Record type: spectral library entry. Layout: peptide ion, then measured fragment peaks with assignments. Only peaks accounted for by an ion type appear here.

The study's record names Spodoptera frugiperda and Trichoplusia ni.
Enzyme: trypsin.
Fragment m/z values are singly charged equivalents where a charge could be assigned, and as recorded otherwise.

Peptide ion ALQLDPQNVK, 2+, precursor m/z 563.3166
129.1024   31 y(1)-18
130.0864   21 y(1)-17
147.1128   31 y(1)
157.1336   72 a(2)
185.1285   27 b(2)
214.1548   8 internal-LQ-28
226.1184   16 internal-PQ
242.1499   12 internal-LQ
293.1719   14 y(5)^2
313.1872   18 b(3)
340.1607   21 internal-PQN
360.2238   17 y(3)
439.2299   17 internal-PQNV
585.3355   100 y(5)
700.3621   15 y(6)
813.4482   12 y(7)
923.4949   21 y(8)-18
924.4803   9 y(8)-17
Confidence: 99%

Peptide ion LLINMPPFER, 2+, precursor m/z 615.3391
120.0810   37 Imm-F
175.1191   35 y(1)
199.1806   65 a(2)
200.1400   5 internal-IN-28
227.1756   50 b(2)
228.1344   22 internal-IN
341.2181   10 internal-LIN
359.1747   9 internal-INM
548.2836   13 y(4)
628.3102   17 y(5)-17
645.3357   100 y(5)
776.3763   22 y(6)
873.3927   4 y(7)-17
890.4188   51 y(7)
1003.5038   33 y(8)
Confidence: 99%

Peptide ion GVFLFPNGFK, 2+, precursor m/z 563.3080
120.0810   100 Imm-F
129.1024   33 a(2)
130.0866   3 y(1)-17
147.1129   5 y(1)
157.0974   9 b(2)
212.1029   4 internal-PN
233.1648   22 internal-FL-28
261.1600   11 internal-FL
269.1249   6 internal-PNG
304.1656   15 b(3)
351.2029   8 y(3)
416.1934   7 internal-FPNG
448.2196   3 y(4)-17
465.2469   4 y(4)
545.2736   6 y(5)-17
709.3671   32 y(6)
822.4520   8 y(7)
969.5177   3 y(8)
Confidence: 99%

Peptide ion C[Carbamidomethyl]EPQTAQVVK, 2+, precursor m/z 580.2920
129.1023   100 y(1)-18
130.0863   11 y(1)-17
133.0430   25 a(1)
147.1127   21 y(1)
246.1811   12 y(2)
262.0855   83 a(2)
290.0802   30 b(2)
301.1505   10 internal-QTA
327.1662   14 internal-PQT
398.2017   10 internal-PQTA
473.3081   8 y(4)
526.2618   26 internal-PQTAQ
544.3444   10 y(5)
625.3301   24 internal-PQTAQV
645.3926   31 y(6)
756.4251   9 y(7)-17
773.4510   13 y(7)
853.4819   15 y(8)-17
870.5036   92 y(8)
Confidence: 99%

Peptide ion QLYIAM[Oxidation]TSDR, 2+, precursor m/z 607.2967
136.0758   100 Imm-Y
175.1191   46 y(1)
214.1551   69 a(2)
224.1394   49 b(2)-18
225.1232   8 b(2)-17
242.1501   24 b(2)
249.1599   24 internal-LY-28
277.1547   9 internal-LY
377.1762   9 y(3)
387.2027   18 b(3)-18
388.1858   14 b(3)-17
405.2139   19 b(3)
478.2248   19 y(4)
561.2630   22 y(5)-64
625.2609   18 y(5)
632.2997   85 y(6)-64
696.2977   54 y(6)
745.3837   48 y(7)-64
809.3818   23 y(7)
908.4471   90 y(8)-64
972.4451   29 y(8)
Confidence: 99%